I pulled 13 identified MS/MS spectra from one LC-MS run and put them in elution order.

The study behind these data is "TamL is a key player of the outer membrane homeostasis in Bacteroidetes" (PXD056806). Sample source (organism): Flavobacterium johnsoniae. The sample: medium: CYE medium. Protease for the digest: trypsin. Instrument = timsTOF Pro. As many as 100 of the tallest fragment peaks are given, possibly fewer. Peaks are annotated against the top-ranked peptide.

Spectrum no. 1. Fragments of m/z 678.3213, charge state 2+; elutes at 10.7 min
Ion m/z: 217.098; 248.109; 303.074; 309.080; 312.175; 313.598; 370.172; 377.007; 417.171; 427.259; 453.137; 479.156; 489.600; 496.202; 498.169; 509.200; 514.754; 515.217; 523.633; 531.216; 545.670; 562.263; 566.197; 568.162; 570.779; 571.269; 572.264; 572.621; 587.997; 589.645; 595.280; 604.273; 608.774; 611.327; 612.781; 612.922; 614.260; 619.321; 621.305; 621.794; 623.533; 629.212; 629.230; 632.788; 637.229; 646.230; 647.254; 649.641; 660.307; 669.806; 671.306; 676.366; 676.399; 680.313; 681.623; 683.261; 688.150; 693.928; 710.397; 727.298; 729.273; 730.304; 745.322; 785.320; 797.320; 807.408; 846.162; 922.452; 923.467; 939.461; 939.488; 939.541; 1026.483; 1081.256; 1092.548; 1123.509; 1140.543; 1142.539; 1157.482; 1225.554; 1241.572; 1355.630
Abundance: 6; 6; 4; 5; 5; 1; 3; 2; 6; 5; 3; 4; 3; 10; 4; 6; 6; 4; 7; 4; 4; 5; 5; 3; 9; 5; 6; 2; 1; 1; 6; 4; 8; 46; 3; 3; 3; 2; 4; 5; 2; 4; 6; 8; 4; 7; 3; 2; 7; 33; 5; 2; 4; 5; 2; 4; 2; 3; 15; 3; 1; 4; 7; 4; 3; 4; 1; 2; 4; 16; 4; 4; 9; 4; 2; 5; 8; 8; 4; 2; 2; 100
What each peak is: 312.175 is y2+ +HR | 611.327 is y5+ +GEI | 710.397 is y6+ +V | 939.461 is y8+ +ND | 1026.483 is y9+ +S | 1140.543 is y10+ +N | 570.779 is y10++ | 1241.572 is y11+ +T | 621.305 is y11++ | 417.171 is b4+ | 531.216 is b5+ +N | 745.322 is b7+ +DV | 807.408 is y7-H2O+ | 922.452 is y8-NH3+ | 1123.509 is y10-NH3+ | 562.263 is y10-NH3++ | 612.781 is y11-NH3++ | 629.212 is b6-NH3+ | 727.298 is b7-H2O+ | 785.320 is b8-NH3+ | 669.806 is precursor-NH3++ | 1355.630 is precursor+
Plausible peptides:
#1 NTNSNDVGEIHR (confidence 99%)

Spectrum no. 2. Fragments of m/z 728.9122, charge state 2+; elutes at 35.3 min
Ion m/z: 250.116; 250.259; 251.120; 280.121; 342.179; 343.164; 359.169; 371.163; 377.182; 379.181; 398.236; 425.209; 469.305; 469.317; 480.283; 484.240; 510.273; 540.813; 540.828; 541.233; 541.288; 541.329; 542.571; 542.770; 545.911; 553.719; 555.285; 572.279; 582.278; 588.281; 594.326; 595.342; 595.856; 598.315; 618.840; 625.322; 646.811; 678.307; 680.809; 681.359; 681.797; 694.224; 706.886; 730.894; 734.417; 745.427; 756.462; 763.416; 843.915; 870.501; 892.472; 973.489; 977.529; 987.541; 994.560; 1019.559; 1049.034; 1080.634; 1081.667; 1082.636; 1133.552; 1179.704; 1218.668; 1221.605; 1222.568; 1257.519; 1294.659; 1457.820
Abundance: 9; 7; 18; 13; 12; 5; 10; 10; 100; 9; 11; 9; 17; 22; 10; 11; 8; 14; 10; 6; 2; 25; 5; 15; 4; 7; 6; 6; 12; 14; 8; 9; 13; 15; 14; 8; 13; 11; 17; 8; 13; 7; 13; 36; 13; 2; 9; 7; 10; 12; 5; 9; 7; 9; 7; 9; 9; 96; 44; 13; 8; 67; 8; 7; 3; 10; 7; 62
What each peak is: 469.317 is y4+ | 756.462 is y7+ +TSV | 870.501 is y8+ +N | 1080.634 is y10+ +PI | 540.828 is y10++ | 1179.704 is y11+ +V | 377.182 is b3+ +NYV | 359.169 is b3-H2O+ | 250.116 is a2+
Plausible peptides:
#1 NYVPINTSVPPKK (confidence 90%)

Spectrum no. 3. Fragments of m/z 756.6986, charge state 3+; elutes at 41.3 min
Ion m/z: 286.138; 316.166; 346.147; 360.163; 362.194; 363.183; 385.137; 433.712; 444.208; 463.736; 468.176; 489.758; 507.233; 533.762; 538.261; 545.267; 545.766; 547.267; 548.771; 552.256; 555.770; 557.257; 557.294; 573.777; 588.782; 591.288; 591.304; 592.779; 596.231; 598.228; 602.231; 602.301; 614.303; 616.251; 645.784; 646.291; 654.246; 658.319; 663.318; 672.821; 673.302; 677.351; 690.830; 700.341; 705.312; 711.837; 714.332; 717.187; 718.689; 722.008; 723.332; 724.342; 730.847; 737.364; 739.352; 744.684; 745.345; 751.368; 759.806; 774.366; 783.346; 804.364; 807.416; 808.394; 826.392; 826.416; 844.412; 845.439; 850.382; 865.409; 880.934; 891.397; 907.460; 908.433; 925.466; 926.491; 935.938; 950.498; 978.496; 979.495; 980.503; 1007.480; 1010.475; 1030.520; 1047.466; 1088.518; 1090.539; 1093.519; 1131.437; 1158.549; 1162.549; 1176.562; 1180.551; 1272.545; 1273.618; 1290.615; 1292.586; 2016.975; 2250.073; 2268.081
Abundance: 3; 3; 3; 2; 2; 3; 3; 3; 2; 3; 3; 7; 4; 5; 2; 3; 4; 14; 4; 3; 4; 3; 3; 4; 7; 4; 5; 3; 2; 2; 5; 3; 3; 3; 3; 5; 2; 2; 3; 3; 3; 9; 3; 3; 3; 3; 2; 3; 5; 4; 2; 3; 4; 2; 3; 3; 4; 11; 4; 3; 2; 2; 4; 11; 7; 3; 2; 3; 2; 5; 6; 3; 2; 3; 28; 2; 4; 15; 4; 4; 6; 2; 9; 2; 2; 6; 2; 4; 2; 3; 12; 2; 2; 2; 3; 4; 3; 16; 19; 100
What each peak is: 677.351 is y6+ | 925.466 is y8+ +TF | 1088.518 is y9+ +Y | 645.784 is y11++ +DS | 730.847 is y13++ +GI | 2016.975 is y18+ | 808.394 is b7+ | 865.409 is b8+ +G | 978.496 is b9+ +I | 489.758 is b9++ | 1093.519 is b10+ +D | 547.267 is b10++ | 1180.551 is b11+ +S | 907.460 is y8-H2O+ | 908.433 is y8-NH3+ | 1158.549 is y10-NH3+ | 935.938 is y17-H2O++ | 362.194 is b3-H2O+ | 363.183 is b3-NH3+ | 538.261 is b10-H2O++ | 1162.549 is b11-H2O+ | 663.318 is b12-H2O++ | 714.332 is b13-NH3++ | 950.498 is a9+ | 2268.081 is precursor+ | 286.138 is int DGI | 646.291 is y11++ iso1 | 979.495 is b9+ iso1
Plausible peptides:
#1 NHKELADGIDSYTFDASEKK (confidence 90%)

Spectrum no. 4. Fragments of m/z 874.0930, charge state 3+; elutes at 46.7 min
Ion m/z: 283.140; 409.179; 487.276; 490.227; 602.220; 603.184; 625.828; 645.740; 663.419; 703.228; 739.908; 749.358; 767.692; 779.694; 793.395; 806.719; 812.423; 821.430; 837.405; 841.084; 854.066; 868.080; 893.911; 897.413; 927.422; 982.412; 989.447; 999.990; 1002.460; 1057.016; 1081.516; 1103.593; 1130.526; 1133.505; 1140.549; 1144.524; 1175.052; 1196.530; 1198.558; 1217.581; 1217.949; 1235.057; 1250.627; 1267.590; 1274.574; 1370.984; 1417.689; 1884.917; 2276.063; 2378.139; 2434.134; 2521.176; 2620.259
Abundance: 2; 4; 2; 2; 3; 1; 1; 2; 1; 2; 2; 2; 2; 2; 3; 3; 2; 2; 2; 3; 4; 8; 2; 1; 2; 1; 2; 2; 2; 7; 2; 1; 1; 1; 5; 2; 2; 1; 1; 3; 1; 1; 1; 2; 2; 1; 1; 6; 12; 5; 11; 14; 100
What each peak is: 1250.627 is y10+ | 625.828 is y10++ | 1884.917 is y15+ | 999.990 is y16++ +N | 1057.016 is y17++ +N | 2276.063 is y18+ +Y | 2434.134 is y20+ +GT | 1217.581 is y20++ | 2521.176 is y21+ +S | 812.423 is y13-NH3++ | 490.227 is b5-H2O+ | 868.080 is precursor-H2O+++ | 2620.259 is precursor+
Plausible peptides:
#1 VSGTYNNDEYVKFNEELNKTQK (confidence 90%)

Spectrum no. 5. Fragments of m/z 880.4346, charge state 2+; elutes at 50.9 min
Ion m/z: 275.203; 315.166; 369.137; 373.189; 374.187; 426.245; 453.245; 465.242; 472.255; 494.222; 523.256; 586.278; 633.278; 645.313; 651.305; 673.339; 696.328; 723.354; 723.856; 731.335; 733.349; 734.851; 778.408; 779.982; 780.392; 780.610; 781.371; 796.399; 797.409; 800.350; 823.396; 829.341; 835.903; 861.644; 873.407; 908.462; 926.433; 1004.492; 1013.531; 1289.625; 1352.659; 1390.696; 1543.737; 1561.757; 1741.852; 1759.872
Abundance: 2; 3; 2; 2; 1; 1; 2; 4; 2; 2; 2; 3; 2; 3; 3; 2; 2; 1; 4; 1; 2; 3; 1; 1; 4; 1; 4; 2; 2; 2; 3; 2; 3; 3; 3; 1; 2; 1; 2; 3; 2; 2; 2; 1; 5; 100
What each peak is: 465.242 is y4+ | 796.399 is y7+ +TMV | 1289.625 is y11+ | 645.313 is y11++ | 723.354 is y13++ +GV | 780.392 is y14++ +N | 315.166 is b3+ +TVN | 586.278 is b6+ +GVD | 1352.659 is b13+ | 453.245 is b5-H2O+ | 731.335 is b7-H2O+ | 1759.872 is precursor+ | 797.409 is y7+ iso1
Plausible peptides:
#1 TVNGVDYSKTMVGNFK (confidence 90%)

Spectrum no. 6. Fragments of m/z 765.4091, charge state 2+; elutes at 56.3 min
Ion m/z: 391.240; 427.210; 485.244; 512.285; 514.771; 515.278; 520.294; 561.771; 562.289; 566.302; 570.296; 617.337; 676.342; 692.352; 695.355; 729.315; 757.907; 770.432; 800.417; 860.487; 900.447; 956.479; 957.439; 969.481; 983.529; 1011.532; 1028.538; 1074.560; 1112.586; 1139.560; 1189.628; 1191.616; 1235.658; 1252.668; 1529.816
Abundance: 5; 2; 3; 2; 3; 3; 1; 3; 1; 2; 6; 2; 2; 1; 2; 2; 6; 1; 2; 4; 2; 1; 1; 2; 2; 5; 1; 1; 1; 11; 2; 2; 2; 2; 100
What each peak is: 391.240 is y3+ +IMK | 566.302 is y9++ | 1011.532 is b9+ | 1139.560 is b10+ +Q | 570.296 is b10++ | 1252.668 is b11+ +I | 692.352 is b12++ +M | 561.771 is b10-NH3++ | 1235.658 is b11-NH3+ | 983.529 is a9+ | 1529.816 is precursor+
Plausible peptides:
#1 GILDRDNNLQIMK (confidence 90%)

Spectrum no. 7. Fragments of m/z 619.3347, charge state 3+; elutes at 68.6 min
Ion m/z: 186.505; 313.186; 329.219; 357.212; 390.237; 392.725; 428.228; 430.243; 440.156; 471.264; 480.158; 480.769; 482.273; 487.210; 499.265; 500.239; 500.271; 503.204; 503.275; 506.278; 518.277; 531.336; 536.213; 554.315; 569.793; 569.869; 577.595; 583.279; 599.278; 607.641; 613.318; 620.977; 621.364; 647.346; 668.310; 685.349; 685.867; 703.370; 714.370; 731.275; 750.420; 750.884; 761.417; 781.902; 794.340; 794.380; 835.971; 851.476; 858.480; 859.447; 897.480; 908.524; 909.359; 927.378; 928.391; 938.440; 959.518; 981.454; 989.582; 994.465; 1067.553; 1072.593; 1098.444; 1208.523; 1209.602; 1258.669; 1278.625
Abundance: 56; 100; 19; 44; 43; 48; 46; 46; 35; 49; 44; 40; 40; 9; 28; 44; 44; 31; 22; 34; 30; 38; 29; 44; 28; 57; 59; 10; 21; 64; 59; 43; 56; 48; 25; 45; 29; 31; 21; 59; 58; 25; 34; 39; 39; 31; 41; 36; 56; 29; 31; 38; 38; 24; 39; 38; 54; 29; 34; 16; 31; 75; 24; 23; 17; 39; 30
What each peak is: 390.237 is y3+ +DKK | 761.417 is y7+ | 858.480 is y8+ +P | 959.518 is y9+ +T | 1072.593 is y10+ +L | 1258.669 is y11+ +W | 750.420 is y13++ +LQ | 897.480 is b8+ | 471.264 is y9-H2O++ | 685.349 is y12-NH3++
Plausible peptides:
#1 DAVALQWLTPAQTADKK (confidence 90%)

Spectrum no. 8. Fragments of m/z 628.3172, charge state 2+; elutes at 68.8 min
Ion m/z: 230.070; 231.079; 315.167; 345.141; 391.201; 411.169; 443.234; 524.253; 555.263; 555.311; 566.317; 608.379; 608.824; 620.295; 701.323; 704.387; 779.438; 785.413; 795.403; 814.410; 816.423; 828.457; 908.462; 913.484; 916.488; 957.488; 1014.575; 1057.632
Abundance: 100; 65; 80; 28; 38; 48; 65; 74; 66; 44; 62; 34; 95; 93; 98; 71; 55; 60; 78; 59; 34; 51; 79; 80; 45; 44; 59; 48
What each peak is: 391.201 is y3+ +TDR | 701.323 is y5+ +FY | 814.410 is y6+ +L | 913.484 is y7+ +V | 555.311 is b5+ | 315.167 is a3+
Plausible peptides:
#1 DNIVLFYTDR (confidence 90%)

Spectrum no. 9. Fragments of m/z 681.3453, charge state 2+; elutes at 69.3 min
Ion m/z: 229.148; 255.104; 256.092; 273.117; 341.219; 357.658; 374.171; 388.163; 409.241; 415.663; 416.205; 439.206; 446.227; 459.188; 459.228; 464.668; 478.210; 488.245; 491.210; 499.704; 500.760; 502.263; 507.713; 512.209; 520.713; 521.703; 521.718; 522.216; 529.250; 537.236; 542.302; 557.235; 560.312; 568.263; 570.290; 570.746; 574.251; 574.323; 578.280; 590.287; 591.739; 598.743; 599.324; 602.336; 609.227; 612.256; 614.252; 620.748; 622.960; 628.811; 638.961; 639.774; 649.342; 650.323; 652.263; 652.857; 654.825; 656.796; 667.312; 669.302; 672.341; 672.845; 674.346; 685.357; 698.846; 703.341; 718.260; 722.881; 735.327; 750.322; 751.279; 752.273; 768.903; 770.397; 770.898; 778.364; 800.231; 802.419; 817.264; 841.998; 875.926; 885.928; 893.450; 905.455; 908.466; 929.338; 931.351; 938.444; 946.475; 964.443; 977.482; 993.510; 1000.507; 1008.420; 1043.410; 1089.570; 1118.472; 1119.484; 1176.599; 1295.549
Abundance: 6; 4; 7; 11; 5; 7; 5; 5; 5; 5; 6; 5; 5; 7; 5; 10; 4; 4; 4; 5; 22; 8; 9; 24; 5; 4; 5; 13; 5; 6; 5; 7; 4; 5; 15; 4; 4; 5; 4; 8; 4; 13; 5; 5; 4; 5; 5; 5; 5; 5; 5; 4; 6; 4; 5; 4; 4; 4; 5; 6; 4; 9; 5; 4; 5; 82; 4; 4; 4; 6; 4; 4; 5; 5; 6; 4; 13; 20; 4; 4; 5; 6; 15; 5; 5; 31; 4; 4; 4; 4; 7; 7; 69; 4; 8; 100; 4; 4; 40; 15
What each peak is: 893.450 is y7+ | 1089.570 is y9+ +PV | 1176.599 is y10+ +S | 273.117 is b3+ +NAS | 502.263 is y4-H2O+ | 488.245 is y8-NH3++ | 255.104 is b3-H2O+ | 256.092 is b3-NH3+ | 672.341 is precursor-H2O++ | 374.171 is int MLE
Plausible peptides:
#1 NASPVMLEMIEK (confidence 90%)

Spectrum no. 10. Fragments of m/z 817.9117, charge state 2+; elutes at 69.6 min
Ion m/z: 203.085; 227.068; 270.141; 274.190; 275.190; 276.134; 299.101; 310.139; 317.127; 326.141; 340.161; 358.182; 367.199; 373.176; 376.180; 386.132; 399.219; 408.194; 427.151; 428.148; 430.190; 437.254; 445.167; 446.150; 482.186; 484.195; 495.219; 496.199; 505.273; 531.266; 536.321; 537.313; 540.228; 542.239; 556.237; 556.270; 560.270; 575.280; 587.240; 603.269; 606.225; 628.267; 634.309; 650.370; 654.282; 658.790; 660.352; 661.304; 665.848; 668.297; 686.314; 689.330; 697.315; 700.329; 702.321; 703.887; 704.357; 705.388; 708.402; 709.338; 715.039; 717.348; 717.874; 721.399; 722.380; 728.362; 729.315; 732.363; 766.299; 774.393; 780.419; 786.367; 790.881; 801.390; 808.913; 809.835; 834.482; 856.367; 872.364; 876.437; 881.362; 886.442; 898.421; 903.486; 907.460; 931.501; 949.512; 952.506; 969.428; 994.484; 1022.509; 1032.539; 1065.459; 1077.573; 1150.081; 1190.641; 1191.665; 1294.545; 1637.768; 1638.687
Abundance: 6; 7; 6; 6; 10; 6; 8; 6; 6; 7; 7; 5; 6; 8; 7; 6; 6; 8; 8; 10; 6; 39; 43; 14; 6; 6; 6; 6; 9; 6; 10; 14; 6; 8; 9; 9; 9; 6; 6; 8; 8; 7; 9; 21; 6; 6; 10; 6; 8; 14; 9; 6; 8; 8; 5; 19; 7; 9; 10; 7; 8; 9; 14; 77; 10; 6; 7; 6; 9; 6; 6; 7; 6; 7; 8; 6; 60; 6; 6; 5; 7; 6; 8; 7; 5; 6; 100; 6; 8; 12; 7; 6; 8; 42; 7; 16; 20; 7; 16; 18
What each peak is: 274.190 is y2+ +VR | 437.254 is y3+ +Y | 536.321 is y4+ +V | 650.370 is y5+ +N | 721.399 is y6+ +A | 834.482 is y7+ +L | 949.512 is y8+ +D | 1077.573 is y9+ +Q | 1190.641 is y10+ +L | 660.352 is y11++ +E | 774.393 is y13++ +NN | 445.167 is b4+ | 686.314 is b6+ +LQ | 931.501 is y8-H2O+ | 299.101 is b3-NH3+ | 427.151 is b4-H2O+ | 428.148 is b4-NH3+ | 668.297 is b6-H2O+ | 808.913 is precursor-H2O++
Plausible peptides:
#1 SNNELQDLANVYVR (confidence 99%)

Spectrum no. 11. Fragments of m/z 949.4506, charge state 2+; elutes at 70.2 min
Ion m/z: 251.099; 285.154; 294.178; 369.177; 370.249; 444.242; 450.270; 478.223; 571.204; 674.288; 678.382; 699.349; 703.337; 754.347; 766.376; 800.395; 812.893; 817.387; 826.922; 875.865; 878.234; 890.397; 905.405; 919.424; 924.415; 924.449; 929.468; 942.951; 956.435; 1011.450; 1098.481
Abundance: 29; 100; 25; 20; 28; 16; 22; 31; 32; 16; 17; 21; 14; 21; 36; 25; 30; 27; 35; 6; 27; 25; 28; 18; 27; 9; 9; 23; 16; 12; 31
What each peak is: 924.415 is y6+ | 1011.450 is y7+ +S | 1098.481 is y8+ +S | 285.154 is b3+ +NAV | 699.349 is b6+ +IWD | 800.395 is b7+ +T | 956.435 is b9-H2O+
Plausible peptides:
#1 NAVIWDTSSPYYYYR (confidence 90%)

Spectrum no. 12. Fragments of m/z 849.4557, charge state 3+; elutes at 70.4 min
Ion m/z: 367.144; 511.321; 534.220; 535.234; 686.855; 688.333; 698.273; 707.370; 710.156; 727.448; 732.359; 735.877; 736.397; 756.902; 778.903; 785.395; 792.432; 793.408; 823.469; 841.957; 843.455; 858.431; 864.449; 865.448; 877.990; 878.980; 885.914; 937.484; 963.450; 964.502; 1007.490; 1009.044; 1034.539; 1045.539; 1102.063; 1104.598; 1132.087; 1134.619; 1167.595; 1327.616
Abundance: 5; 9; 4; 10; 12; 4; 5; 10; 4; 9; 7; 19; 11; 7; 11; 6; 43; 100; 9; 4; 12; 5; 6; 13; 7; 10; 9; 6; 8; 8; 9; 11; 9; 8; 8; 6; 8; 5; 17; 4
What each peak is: 793.408 is y7+ | 864.449 is y8+ +A | 1034.539 is y10+ +AV | 1132.087 is y22++ | 1167.595 is y23++ +A | 511.321 is b6+ | 823.469 is b9+ +TNP | 707.370 is b14++ | 756.902 is b15++ +V | 792.432 is b16++ +A | 841.957 is b17++ +V | 843.455 is precursor-H2O+++ | 534.220 is int PGTYD | 688.333 is int PKGEFE
Plausible peptides:
#1 VIAGGITNPKGEFEVAVAPGTYDIK (confidence 90%)

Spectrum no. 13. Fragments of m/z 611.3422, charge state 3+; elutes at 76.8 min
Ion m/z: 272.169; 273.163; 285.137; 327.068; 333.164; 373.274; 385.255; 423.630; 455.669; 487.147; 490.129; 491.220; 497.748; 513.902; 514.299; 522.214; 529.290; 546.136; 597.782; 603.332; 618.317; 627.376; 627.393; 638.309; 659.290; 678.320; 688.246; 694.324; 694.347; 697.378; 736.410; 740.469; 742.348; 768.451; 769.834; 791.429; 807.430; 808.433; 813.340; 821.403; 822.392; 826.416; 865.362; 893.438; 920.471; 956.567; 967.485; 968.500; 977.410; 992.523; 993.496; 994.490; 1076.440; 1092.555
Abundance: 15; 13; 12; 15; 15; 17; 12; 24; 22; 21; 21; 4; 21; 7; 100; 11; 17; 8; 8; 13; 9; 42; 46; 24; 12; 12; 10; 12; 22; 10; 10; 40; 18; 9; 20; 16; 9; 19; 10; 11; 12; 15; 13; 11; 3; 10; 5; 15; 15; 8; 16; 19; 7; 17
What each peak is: 272.169 is y2+ +PR | 385.255 is y3+ +I | 514.299 is y4+ +E | 627.376 is y5+ +I | 740.469 is y6+ +L | 529.290 is b5+ | 993.496 is b9+ | 1092.555 is b10+ +V | 603.332 is b11++ +L
Plausible peptides:
#1 TADKLTTFDVLIEIPR (confidence 90%)